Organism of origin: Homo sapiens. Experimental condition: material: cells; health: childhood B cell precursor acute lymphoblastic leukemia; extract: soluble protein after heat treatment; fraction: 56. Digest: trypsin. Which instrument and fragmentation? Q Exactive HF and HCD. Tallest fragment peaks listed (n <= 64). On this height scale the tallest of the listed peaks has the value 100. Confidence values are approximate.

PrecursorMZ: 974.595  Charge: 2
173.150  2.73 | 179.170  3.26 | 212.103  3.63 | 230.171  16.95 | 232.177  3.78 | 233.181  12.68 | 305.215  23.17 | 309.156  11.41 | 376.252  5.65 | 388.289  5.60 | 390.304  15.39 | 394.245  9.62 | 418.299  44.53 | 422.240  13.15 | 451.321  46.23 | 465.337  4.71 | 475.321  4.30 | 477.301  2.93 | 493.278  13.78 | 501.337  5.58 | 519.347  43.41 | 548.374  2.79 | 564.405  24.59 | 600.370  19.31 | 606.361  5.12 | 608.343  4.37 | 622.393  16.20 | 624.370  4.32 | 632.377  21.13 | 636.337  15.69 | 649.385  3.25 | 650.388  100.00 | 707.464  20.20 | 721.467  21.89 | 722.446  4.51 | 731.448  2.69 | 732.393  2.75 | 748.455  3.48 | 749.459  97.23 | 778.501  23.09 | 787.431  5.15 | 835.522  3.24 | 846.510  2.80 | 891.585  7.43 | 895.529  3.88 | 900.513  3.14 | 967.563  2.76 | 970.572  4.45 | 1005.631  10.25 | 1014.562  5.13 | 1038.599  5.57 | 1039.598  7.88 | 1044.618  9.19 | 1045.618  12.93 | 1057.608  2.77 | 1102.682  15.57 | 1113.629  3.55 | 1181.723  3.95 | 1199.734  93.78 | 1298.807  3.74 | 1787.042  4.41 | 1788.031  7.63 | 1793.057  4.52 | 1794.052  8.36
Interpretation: [TMTpro]-LTMVPPNIAE[Methyl]LK[TMTpro]
Est. probability: 90%
Mods: a TMTpro tag on the N-terminus, methylation on E10 and a TMTpro tag on K12
Monoisotopic mass: 1947.1724 Da
Share of listed intensity explained: 77%
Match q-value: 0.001
Species: Homo sapiens
Observed mass: 1947.175 Da
Assignments: {"internal PN": 212.103, "whole tag": 305.215, "internal PPN": 309.156, "a_1": 390.304, "b_1": 418.299, "internal PPNI": 422.240, "y_1": 451.321, "internal PPNIA": 493.278, "b_2-H2O": 501.337, "b_2": 519.347, "y_2": 564.405, "y_8^2+": 600.370, "a_3": 622.393, "b_3-H2O": 632.377, "internal PPNIAE[Methyl]": 636.337, "b_3": 650.388, "y_3": 707.464, "b_4-H2O": 731.448, "b_4": 749.459, "y_4": 778.501, "b_5": 846.510, "y_5": 891.585, "y_6": 1005.631, "b_7-H2O": 1039.598, "b_7": 1057.608, "y_7": 1102.682, "y_8-H2O": 1181.723, "y_8": 1199.734, "y_9": 1298.807}